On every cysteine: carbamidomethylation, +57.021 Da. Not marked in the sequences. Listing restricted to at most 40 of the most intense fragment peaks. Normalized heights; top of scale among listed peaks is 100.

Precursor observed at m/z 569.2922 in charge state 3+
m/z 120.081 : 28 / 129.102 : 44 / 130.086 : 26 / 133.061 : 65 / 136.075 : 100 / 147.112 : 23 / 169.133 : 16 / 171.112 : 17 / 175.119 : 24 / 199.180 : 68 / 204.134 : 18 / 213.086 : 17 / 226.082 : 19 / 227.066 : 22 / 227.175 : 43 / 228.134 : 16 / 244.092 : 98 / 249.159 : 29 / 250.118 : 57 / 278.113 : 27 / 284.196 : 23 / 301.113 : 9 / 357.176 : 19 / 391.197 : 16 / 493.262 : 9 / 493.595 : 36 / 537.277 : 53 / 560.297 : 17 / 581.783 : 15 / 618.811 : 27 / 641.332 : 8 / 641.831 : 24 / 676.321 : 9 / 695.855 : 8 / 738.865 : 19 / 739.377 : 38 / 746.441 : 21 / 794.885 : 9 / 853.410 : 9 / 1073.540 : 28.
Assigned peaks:
* 129.10 = y1-18
* 130.09 = y1-17
* 136.08 = immonium Y
* 147.11 = y1
* 226.08 = b2-18
* 227.07 = b2-17
* 244.09 = b2
* 357.18 = b3
* 537.28 = y9^2
* 618.81 = y10^2
* 1073.54 = y9
Potential peptides:
- DQIIYPDTLEDQKK [probable, 90%]
Modified residues: none; Precursor error: -1.3 ppm; Share of listed intensity explained: 40%; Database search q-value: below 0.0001; From protein: ABC transporter domain-containing protein (TRIADDRAFT_54985, B3RQH0); Position in protein: 459-472; Stretches of unproven order: D1-Q2, P6-K13

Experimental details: Organism(s): Trichoplax sp. H2. Sample details: material: whole animals. Protease used: trypsin. The measurements used Q Exactive as the mass spectrometer and HCD for fragmentation.